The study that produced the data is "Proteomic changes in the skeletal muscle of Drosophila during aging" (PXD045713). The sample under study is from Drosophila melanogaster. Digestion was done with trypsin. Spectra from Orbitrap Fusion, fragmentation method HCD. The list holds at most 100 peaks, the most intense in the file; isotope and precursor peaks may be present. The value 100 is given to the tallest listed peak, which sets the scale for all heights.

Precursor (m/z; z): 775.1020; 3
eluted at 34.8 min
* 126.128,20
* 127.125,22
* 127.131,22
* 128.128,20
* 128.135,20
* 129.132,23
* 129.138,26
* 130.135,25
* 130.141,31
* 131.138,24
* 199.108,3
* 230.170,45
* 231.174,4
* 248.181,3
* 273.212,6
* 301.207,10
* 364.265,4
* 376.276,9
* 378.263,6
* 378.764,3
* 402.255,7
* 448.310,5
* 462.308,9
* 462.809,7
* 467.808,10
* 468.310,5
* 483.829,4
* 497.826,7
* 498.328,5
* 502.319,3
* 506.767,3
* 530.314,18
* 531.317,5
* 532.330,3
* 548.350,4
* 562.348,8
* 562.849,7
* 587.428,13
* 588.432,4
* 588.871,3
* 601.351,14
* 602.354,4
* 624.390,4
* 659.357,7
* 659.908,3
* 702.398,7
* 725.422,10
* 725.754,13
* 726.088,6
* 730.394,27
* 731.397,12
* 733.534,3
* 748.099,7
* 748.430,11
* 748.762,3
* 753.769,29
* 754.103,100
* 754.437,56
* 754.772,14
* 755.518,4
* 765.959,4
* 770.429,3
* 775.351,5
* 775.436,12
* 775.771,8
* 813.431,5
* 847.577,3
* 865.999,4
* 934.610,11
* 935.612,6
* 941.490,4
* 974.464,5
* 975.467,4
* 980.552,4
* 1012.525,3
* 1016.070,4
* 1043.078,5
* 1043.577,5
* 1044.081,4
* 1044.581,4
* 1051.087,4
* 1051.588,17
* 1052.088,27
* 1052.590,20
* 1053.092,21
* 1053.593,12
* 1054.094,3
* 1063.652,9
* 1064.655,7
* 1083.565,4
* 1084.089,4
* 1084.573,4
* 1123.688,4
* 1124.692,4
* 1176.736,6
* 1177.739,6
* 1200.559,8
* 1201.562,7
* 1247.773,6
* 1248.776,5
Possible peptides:
#1 [TMT6plex]-ATQAEM[Oxidation]QAALESNK[TMT6plex]K[TMT6plex] (99%)
Mods: a TMT 6/10/11-plex tag on the N-terminus, oxidation on M6, a TMT 6/10/11-plex tag on K14 and a TMT 6/10/11-plex tag on K15; Molecular formula: C90[13C]12H174N23[15N]3O32S; Monoisotopic mass: 2322.2822 Da; Backbone bonds with an ion: 13 of 14; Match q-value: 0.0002; Measured neutral mass: 2322.284 Da
Fragment matches:
- 126.128: reporter ion
- 127.125: reporter ion
- 127.131: reporter ion
- 128.128: reporter ion
- 128.135: reporter ion
- 129.132: reporter ion
- 129.138: reporter ion
- 130.135: reporter ion
- 130.141: reporter ion
- 131.138: reporter ion
- 230.170: whole tag
- 231.174: whole tag M+1
- 273.212: a1
- 301.207: b1
- 376.276: y1
- 402.255: b2
- 467.808: y4^2
- 468.310: y4^2 M+1
- 502.319: a3
- 530.314: b3
- 531.317: b3 M+1
- 532.330: y5^2
- 588.871: y6^2
- 601.351: b4
- 602.354: b4 M+1
- 624.390: y7^2
- 659.908: y8^2
- 702.398: a5
- 730.394: b5
- 731.397: b5 M+1
- 733.534: y2
- 753.769: precursor-CH4SO^3
- 813.431: b6-CH4SO
- 847.577: y3
- 934.610: y4
- 935.612: y4 M+1
- 941.490: b7-CH4SO
- 1012.525: b8-CH4SO
- 1063.652: y5
- 1064.655: y5 M+1
- 1083.565: b9-CH4SO
- 1084.573: b9-CH4SO M+1
- 1176.736: y6
- 1177.739: y6 M+1
- 1247.773: y7
- 1248.776: y7 M+1